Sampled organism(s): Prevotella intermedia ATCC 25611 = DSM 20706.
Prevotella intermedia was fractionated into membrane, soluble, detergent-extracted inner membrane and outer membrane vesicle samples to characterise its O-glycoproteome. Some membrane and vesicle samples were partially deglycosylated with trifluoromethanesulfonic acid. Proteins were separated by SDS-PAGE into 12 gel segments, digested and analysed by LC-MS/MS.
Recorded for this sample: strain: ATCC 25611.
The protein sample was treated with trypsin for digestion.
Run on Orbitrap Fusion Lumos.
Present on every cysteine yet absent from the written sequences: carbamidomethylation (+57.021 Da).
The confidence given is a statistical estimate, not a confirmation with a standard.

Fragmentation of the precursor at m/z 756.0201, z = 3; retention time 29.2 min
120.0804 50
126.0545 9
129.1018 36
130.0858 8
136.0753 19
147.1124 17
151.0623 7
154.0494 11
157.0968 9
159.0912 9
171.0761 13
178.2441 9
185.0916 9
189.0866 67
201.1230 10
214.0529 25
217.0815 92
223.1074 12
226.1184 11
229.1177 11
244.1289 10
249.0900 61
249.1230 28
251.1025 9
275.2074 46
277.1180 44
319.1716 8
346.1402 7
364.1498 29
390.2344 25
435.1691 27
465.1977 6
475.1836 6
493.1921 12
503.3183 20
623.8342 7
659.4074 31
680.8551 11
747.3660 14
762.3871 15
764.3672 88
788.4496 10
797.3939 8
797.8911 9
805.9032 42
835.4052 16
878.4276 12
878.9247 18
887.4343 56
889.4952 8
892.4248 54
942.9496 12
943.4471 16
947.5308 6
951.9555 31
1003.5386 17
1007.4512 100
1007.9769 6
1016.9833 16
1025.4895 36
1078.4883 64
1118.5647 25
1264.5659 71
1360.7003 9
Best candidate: SEFEYSYNKN(deam)NTEGVIDKK [high, 95%]
PTMs: deamidation on N10
Elemental formula: C99H148N24O37
Calculated monoisotopic mass: 2265.0437 Da
Precursor error: -2.3 ppm
Explained intensity: 61%
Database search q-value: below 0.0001
Order not fixed by the main ion series: S1-E2, G14-V15
Annotated peaks: imm. F (120.0804), y1-H2O+ (129.1018), y1-NH3+ (130.0858), imm. Y (136.0753), y1+ (147.1124), GV internal (157.0968), a2+ (189.0866), ID-CO internal (201.1230), b2+ (217.0815), YS-CO internal (223.1074), ID internal (229.1177), KN(deam) internal (244.1289), EF-CO internal (249.1230), YS internal (251.1025), y2+ (275.2074), EF internal (277.1180), b3-H2O+ (346.1402), b3+ (364.1498), y3+ (390.2344), a4+ (465.1977), b4-H2O+ (475.1836), b4+ (493.1921), y4+ (503.3183), y11++ (623.8342), y6+ (659.4074), y12++ (680.8551), y13++ (762.3871), y7+ (788.4496), y14-NH3++ (797.3939), y14-NH3++ M+1 (797.8911), y14++ (805.9032), y15-H2O++ (878.4276), y15-NH3++ (878.9247), y15++ (887.4343), y8+ (889.4952), y16-H2O++ (942.9496), y16-NH3++ (943.4471), y16++ (951.9555), y9+ (1003.5386), y17-NH3++ (1016.9833), y17++ (1025.4895), y10+ (1118.5647), y12+ (1360.7003)